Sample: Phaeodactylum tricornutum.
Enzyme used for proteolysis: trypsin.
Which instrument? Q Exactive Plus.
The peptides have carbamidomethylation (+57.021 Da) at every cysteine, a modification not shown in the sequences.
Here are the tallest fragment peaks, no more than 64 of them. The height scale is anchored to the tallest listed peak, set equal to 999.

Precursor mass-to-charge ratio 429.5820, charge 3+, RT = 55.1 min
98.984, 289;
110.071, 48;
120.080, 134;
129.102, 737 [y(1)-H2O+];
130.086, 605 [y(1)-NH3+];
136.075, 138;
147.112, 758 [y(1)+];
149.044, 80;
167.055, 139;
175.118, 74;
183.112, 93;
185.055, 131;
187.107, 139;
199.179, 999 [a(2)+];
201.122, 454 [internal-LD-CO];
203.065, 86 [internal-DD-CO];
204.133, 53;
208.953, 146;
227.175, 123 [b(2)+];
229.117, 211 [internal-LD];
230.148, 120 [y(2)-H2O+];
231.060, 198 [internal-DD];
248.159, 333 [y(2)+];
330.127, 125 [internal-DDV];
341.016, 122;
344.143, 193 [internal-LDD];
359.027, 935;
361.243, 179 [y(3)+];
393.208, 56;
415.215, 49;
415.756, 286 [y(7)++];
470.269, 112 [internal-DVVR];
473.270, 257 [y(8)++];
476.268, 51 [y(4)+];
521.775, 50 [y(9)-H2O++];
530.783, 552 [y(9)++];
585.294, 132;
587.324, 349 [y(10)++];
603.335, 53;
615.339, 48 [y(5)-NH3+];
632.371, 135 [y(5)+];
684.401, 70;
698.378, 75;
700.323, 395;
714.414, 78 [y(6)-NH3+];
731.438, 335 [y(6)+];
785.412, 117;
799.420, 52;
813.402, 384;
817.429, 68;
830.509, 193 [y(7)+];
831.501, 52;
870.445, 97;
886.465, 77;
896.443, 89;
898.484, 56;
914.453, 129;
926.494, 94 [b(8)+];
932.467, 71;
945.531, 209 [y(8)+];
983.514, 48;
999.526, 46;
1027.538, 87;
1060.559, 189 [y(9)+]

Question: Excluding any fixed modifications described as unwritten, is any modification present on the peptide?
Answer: The answer is no.

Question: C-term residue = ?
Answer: Lysine (K).

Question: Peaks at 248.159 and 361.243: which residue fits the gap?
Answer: With a residue mass of 113.084, leucine or isoleucine (L/I) matches the gap of 113.084.

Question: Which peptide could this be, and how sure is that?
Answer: LLDDVVRDLTK
Match probability: 0.99

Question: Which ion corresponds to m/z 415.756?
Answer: The peak at m/z 415.756 is assigned to y(7)++, which represents the last 7 residues (VVRDLTK), charge 2+.

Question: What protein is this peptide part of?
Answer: Acetyl-coa carboxylase (ACC1, B7G7S4), residues 878 to 888.